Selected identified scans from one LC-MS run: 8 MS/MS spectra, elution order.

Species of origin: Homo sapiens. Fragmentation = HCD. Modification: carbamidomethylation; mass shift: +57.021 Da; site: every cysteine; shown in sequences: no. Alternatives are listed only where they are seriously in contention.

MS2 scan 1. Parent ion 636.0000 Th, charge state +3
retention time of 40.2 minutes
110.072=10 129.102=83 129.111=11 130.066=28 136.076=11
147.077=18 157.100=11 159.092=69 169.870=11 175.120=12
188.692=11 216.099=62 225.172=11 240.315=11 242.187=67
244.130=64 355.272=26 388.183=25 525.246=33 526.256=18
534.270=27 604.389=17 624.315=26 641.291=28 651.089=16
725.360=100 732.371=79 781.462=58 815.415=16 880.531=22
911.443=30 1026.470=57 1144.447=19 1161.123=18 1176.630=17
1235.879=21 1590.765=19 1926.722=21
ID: IKIPNSGAVDWTVHSGPQ, probability 99%
Molecular formula: C85H132N24O26
Theoretical neutral mass: 1904.9745 Da
Matched intensity: 56%
Species: Homo sapiens
Order taken from the database: I1-K2, P4-A8, S15-G16
Fragment ions: y_7 (725.36); Imm-W (159.09); b_2 (242.19); y_2 (244.13); int(SGA) (216.10); b_8 (781.46); y_9 (1026.47); y_5 (525.25); y_8 (911.44); y_6 (624.32); b_3 (355.27); y_4 (388.18); b_9 (880.53); y_1 (147.08); Imm-H (110.07)

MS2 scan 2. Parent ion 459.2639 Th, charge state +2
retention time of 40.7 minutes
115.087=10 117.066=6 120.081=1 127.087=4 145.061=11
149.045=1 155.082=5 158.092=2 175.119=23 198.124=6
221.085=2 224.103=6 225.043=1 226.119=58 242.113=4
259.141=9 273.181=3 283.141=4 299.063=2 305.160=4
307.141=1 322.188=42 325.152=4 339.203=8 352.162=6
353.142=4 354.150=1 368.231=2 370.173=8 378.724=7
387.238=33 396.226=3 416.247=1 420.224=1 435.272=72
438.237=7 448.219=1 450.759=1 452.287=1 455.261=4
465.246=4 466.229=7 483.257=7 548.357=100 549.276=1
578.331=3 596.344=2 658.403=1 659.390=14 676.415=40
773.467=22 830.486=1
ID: SGPQLLFR, probability 99%
Molecular formula: C42H68N12O11
Theoretical neutral mass: 916.5131 Da
Matched intensity: 91%
Species: Homo sapiens
Order taken from the database: none
Fragment ions: y_4 (548.36); y_3 (435.27); int(PQ) (226.12); y_2 (322.19); y_5 (676.42); y_6^2 (387.24); y_1 (175.12); y_6 (773.47); y_5-17 (659.39); b_2 (145.06); int(PQL) (339.20); b_4 (370.17); y_6-17^2 (378.72); b_5-17 (466.23); b_5 (483.26); a_2 (117.07); b_4-18 (352.16); int(PQ-28) (198.12); b_3-18 (224.10); int(GP) (155.08); b_4-17 (353.14); y_2-17 (305.16); b_3 (242.11); b_5-18 (465.25); a_5 (455.26); int(GP-28) (127.09); int(GPQ) (283.14); int(GPQL) (396.23); b_6-18 (578.33); y_1-17 (158.09); b_6 (596.34); Imm-F (120.08); int(PQLL) (452.29); y_7 (830.49)

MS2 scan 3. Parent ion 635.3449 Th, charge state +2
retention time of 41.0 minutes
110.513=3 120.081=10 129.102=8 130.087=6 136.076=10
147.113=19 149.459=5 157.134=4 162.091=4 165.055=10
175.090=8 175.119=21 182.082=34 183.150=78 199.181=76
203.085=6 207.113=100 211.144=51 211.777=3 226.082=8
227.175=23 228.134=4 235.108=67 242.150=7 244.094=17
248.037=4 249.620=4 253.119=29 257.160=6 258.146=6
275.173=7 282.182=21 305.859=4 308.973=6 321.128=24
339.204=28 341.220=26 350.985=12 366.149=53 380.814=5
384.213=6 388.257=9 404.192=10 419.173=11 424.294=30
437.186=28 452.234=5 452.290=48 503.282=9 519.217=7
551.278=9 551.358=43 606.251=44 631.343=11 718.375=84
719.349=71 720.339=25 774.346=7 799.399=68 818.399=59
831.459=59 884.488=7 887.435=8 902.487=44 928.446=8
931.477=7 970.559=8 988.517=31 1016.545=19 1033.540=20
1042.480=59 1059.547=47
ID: PLAGLVLSDNDR, probability 99%
Molecular formula: C54H92N16O19
Theoretical neutral mass: 1268.6725 Da
Matched intensity: 33%
Species: Homo sapiens
Order taken from the database: P1-L2, N10-D11
Fragment ions: a_2 (183.15); y_7 (818.40); b_2 (211.14); b_5 (452.29); y_10 (1059.55); y_5 (606.25); b_6 (551.36); y_9 (988.52); a_5 (424.29); b_4 (339.20); int(AGLV) (341.22); y_1 (175.12); b_3 (282.18); y_3 (404.19); y_4 (519.22); int(LAG) (242.15); y_8 (931.48)

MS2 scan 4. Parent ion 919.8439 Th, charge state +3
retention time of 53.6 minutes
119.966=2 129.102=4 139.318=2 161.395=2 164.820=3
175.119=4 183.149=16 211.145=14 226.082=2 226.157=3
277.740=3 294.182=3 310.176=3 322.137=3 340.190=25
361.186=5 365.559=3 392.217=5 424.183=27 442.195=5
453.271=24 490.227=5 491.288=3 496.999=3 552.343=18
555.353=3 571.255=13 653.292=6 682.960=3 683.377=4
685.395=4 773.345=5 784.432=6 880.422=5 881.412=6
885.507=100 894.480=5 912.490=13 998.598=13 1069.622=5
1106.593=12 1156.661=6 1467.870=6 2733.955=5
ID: PLELVMTGAYSKPTLSALPSPLVTSGK, probability 99%
Molecular formula: C125H209N29O38S
Theoretical neutral mass: 2756.5034 Da
Matched intensity: 66%
Species: Homo sapiens
Order taken from the database: P1-L2, G8-A9, Y10-K12, P13-L15, P19-L22, T24-K27
Fragment ions: y_9 (885.51); b_3 (340.19); b_4 (453.27); b_5 (552.34); a_2 (183.15); b_2 (211.15); y_10 (998.60); b_9 (912.49); y_15 (1467.87); b_7 (784.43); y_12 (1156.66); y_4 (392.22); y_11 (1069.62); b_9-18 (894.48); b_6 (683.38); y_1-18 (129.10); y_5 (491.29); int(KP) (226.16)

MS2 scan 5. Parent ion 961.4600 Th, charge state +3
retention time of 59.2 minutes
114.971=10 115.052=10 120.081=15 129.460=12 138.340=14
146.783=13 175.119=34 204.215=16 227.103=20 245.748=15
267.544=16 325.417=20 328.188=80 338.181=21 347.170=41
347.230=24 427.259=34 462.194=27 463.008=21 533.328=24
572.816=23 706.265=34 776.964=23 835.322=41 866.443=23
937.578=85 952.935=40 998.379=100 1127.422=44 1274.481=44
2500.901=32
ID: VLDVIGQVLPEATTTAFEYEDEDGDR, probability 90%
Molecular formula: C125H192N30O48
Theoretical neutral mass: 2881.3505 Da
Matched intensity: 63%
Species: Homo sapiens
Order taken from the database: V1-D3, I5-L9, P10-A16, D21-E22, G24-D25
Fragment ions: y_8 (998.38); b_9 (937.58); b_3 (328.19); y_10 (1274.48); y_9 (1127.42); y_7 (835.32); y_3 (347.17); y_1 (175.12); y_6 (706.27); b_4 (427.26); y_4 (462.19); int(PE) (227.10); Imm-F (120.08)

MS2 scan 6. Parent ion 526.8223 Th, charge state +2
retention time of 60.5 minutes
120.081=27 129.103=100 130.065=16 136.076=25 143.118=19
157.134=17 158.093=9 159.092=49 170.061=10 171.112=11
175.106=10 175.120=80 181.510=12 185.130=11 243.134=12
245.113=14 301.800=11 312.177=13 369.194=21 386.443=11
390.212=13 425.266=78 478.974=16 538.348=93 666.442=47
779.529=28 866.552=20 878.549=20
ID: WSLKILHR, probability 99%
Molecular formula: C50H81N15O10
Theoretical neutral mass: 1051.6291 Da
Matched intensity: 55%
Species: Homo sapiens
Order taken from the database: none
Fragment ions: y_4 (538.35); y_1 (175.12); y_3 (425.27); Imm-W (159.09); y_5 (666.44); y_6 (779.53); b_3-18 (369.19); y_7 (866.55); y_2 (312.18); y_1-17 (158.09)

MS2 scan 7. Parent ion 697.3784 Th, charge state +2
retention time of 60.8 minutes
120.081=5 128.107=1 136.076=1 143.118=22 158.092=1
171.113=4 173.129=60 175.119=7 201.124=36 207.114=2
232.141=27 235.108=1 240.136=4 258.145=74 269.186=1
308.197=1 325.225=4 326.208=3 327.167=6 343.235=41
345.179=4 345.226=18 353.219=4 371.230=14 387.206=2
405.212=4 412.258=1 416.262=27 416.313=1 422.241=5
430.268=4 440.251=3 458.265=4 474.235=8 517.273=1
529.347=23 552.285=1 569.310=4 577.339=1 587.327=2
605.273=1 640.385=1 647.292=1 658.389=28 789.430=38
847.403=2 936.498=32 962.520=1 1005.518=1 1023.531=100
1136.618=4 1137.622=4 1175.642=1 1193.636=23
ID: SLGISFMELALGR, probability 99%
Molecular formula: C62H104N16O18S
Theoretical neutral mass: 1392.7435 Da
Matched intensity: 92%
Species: Homo sapiens
Order taken from the database: S1-L2
Fragment ions: y_9 (1023.53); b_3 (258.15); a_2 (173.13); a_4 (343.24); y_7 (789.43); b_2 (201.12); y_8 (936.50); y_6 (658.39); y_2 (232.14); y_4 (416.26); y_5 (529.35); y_11 (1193.64); int(LG-28) (143.12); y_3 (345.23); b_4 (371.23); y_1 (175.12); Imm-F (120.08); b_4-18 (353.22); int(GISF) (405.21); b_3-18 (240.14); b_5 (458.27); y_10 iso1 (1137.62); a_5 (430.27); int(LG) (171.11); y_10 (1136.62); b_5-18 (440.25); b_8-18 (847.40); int(SF-28) (207.11); y_9-18 (1005.52); y_6-18 (640.39); int(SF) (235.11); y_1-17 (158.09)

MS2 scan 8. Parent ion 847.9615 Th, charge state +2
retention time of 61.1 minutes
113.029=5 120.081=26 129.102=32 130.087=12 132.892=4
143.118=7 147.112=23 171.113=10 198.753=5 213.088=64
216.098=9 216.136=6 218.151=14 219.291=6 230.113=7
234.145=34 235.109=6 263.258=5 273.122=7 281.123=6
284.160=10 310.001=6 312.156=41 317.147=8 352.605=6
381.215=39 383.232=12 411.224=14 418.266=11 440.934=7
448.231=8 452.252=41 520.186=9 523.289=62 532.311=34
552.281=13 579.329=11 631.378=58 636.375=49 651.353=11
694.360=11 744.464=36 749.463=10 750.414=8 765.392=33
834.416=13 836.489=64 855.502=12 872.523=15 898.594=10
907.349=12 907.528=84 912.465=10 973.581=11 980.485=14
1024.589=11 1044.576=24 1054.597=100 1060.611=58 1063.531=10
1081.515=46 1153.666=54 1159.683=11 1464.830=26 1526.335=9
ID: QTPDVVFASILAAFSK picked at isotope +1, probability 90%
Molecular formula: C79H124N18O23
Theoretical neutral mass: 1692.9087 Da
Matched intensity: 56%
Species: Homo sapiens
Order taken from the database: Q1-T2, P3-V5
Fragment ions: y_10 (1054.60); y_9 (907.53); b_2-17 (213.09); y_8 (836.49); y_5 (523.29); y_11 (1153.67); y_6 (636.38); int(PDV) (312.16); y_4 (452.25); y_3 (381.22); y_2 (234.15); y_1-18 (129.10); y_14 (1464.83); Imm-F (120.08); y_1 (147.11); int(PDVV) (411.22); y_1-17 (130.09); y_7 (749.46); b_2 (230.11); int(FS) (235.11); y_2-18 (216.14)